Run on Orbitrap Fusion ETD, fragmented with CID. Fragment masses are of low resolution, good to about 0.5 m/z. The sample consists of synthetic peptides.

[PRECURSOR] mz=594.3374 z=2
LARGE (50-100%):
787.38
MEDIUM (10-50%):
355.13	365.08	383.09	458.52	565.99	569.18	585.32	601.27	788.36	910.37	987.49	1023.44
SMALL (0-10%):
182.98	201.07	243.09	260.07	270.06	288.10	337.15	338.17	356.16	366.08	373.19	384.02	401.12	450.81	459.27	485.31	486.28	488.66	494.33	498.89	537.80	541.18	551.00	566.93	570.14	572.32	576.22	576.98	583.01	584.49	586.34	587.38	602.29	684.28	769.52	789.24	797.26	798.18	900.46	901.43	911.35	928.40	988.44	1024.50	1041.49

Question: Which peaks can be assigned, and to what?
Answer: {"486.28": "y4", "601.27": "y5 +D", "787.38": "y6 +W", "900.46": "y7 +I", "450.81": "y7++", "987.49": "y8 +S", "494.33": "y8++", "201.07": "b2 +EA", "401.12": "b4 +SI", "928.40": "b8", "355.13": "y3-H2O", "182.98": "b2-H2O", "270.06": "b3-H2O", "383.09": "b4-H2O", "569.18": "b5-H2O", "684.28": "b6-H2O", "797.26": "b7-H2O", "910.37": "b8-H2O", "1023.44": "b9-H2O", "260.07": "y2 or a3", "585.32": "prec-H2O++", "384.02": "b4-H2O 13C", "570.14": "b5-H2O 13C", "602.29": "y5 13C", "788.36": "y6 13C", "798.18": "b7-H2O 13C", "901.43": "y7 13C", "911.35": "b8-H2O 13C", "988.44": "y8 13C"}

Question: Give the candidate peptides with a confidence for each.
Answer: EASIWDLLLK (confident, 99%)

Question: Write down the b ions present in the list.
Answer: b2, b4 and b8.